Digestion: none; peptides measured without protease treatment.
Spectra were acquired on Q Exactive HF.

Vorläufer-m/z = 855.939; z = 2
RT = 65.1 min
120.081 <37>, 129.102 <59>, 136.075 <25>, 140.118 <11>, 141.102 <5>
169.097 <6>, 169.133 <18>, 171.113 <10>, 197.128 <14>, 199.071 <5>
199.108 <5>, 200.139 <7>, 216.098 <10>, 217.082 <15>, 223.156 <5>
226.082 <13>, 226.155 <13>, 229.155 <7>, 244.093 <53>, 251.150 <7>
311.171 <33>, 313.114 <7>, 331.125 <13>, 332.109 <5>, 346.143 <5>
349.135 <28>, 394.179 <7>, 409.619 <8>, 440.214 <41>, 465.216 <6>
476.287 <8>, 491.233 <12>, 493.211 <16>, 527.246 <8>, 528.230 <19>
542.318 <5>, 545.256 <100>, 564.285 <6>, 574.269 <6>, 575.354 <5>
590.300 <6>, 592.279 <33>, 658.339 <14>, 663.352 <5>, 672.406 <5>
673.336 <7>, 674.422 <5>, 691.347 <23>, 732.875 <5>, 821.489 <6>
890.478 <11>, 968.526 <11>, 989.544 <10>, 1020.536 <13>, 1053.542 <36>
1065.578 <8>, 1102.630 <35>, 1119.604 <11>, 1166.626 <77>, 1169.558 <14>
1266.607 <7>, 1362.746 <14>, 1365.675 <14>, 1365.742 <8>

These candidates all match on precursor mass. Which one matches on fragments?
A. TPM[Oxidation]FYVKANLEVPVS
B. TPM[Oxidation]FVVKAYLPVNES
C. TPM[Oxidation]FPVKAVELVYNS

TPM[Oxidation]FVVKAYLPVNES, labeled B.

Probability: 90%
Fragment ions: 545.256 -> y5 | 1166.626 -> b10 | 244.093 -> int. NE | 440.214 -> int. PVNE | 120.081 -> immonium F | 1053.542 -> b9 | 1102.630 -> b10-64 | 311.171 -> int. PVN | 592.279 -> b5 | 349.135 -> y3 | 136.075 -> immonium Y | 691.347 -> b6 | 528.230 -> y5-17 | 169.133 -> int. PV-28 | 493.211 -> b4 | 217.082 -> y2-18 | 658.339 -> y6 | 197.128 -> int. PV | 1362.746 -> b12 | 331.125 -> y3-18 | 1020.536 -> y9 | 226.082 -> int. NE-18 | 491.233 -> int. PM[Oxidation]FV | 1119.604 -> y10 | 890.478 -> b8 | 171.113 -> a2 | 989.544 -> b9-64 | 216.098 -> int. NE-28 | 527.246 -> y5-18 | 1365.742 -> y12 | 476.287 -> int. KAYL | 200.139 -> int. KA | 394.179 -> int. M[Oxidation]FV | 673.336 -> b6-18 | 465.216 -> a4 | 574.269 -> b5-18 | 564.285 -> a5 | 590.300 -> int. PM[Oxidation]FVV | 332.109 -> y3-17 | 346.143 -> b3 | 199.108 -> b2 | 663.352 -> a6